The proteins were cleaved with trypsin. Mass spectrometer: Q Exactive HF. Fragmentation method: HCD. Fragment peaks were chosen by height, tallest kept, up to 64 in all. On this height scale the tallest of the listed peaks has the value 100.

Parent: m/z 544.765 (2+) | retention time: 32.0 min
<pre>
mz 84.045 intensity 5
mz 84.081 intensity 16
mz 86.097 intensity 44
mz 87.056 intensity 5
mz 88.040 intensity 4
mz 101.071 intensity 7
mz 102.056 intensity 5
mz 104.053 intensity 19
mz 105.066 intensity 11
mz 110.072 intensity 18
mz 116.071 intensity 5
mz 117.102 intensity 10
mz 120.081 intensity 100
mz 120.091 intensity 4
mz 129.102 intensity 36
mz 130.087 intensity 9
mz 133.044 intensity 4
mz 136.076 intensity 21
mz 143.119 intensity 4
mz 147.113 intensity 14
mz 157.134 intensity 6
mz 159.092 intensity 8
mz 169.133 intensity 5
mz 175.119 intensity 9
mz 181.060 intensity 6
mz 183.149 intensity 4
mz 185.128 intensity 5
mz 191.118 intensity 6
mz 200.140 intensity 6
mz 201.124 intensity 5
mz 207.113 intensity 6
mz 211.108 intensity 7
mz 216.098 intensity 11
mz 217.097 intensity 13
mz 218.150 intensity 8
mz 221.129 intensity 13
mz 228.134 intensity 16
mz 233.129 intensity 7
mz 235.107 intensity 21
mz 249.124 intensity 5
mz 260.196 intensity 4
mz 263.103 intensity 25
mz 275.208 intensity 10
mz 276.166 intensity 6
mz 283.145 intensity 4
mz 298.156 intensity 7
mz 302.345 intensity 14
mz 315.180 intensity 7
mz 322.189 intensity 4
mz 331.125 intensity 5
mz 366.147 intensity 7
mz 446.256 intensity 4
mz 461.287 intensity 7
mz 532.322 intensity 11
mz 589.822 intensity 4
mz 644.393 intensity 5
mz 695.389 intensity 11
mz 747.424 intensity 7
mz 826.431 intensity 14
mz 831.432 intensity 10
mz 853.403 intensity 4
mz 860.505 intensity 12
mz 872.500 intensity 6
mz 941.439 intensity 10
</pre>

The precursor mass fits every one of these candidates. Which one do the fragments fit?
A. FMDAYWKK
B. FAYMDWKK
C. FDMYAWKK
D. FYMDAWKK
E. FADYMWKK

The answer is C. How many b and y ions match? 5 for A, 4 for B, 7 for C, 5 for D and 4 for E.

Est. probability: 99%
Peak labels: y1 147.113 | y2 275.208 | y3 461.287 | y4 532.322 | y5 695.389 | y6 826.431 | b2 263.103 | y1-H2O 129.102 | y1-NH3 130.087 | a2 235.107 | a3 366.147 | int WK 315.180 | K-NH3 immonium 84.081 | D immonium 88.040 | M immonium 104.053 | F immonium 120.081 | Y immonium 136.076 | W immonium 159.092